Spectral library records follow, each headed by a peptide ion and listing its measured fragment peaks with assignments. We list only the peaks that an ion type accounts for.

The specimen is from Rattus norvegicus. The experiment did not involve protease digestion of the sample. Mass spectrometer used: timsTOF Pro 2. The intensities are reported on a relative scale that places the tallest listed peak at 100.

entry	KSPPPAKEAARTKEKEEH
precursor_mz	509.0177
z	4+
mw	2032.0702
285.118(3) y2
393.211(5) b4-NH3
410.232(5) b4
541.940(4) y14^3
564.286(3) y9^2
909.468(8) y16^2
1198.616(23) y10
1309.655(6) y11-H2O
1327.646(18) y11
1455.738(15) y12
1526.786(8) y13
1623.834(30) y14
1703.893(5) y15-NH3
1720.888(100) y15
1799.906(6) y16-H2O
1817.937(52) y16
Posterior probability: 99%

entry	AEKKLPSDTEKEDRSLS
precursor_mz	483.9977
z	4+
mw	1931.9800
370.273(9) internal-KKL
455.216(16) y12^3
499.316(10) internal-EKKL
577.289(35) y5
581.264(11) y10-H2O^2
706.332(45) y6
834.426(28) y7
963.466(9) y8
1064.531(9) y9
1266.555(75) y11
1345.608(19) y12-H2O
1363.625(100) y12
1476.712(15) y13
1714.853(10) b15
1932.974(66) p
Posterior probability: 99%